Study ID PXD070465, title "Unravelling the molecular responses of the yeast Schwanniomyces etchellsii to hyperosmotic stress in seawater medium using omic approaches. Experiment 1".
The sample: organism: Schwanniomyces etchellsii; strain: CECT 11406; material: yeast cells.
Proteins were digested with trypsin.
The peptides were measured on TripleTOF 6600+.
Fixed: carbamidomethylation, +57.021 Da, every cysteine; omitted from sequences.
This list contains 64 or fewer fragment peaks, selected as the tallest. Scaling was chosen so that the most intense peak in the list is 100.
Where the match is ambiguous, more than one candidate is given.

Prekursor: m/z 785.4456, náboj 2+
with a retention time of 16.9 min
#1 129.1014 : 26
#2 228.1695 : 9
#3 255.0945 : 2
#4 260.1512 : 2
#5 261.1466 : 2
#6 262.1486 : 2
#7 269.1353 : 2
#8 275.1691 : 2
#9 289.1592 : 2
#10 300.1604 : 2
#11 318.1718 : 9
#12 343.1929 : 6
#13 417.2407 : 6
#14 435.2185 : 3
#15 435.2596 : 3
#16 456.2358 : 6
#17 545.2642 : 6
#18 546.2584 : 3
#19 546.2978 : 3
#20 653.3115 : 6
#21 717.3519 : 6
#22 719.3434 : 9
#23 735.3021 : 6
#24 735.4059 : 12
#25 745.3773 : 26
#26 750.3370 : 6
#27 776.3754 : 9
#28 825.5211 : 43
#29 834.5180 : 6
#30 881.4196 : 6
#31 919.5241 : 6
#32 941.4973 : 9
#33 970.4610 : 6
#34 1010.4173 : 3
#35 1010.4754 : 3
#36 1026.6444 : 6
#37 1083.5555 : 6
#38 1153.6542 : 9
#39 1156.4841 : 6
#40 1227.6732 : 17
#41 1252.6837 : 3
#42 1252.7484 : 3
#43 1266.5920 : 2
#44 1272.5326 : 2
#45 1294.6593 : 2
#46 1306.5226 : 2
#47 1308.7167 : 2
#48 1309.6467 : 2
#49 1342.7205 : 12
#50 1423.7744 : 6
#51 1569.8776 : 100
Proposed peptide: VKDSDTVPVLVVGNK
How sure: 0.99
Modifications: none; Precursor error: -0.5 ppm; Bonds covered: 8 of 14; Precursor neutral mass: 1568.877 Da
Assignments: 318.1718 is y3 +GNK; 417.2407 is y4 +V; 825.5211 is y8; 1227.6732 is y12; 1342.7205 is y13 +D; 228.1695 is b2 +VK; 343.1929 is b3 +D; 545.2642 is b5 +SD; 745.3773 is b7 +TV; 941.4973 is b9 +PV; 1153.6542 is b11 +LV; 1423.7744 is b14 +VGN; 129.1014 is y1-H2O; 1569.8776 is precursor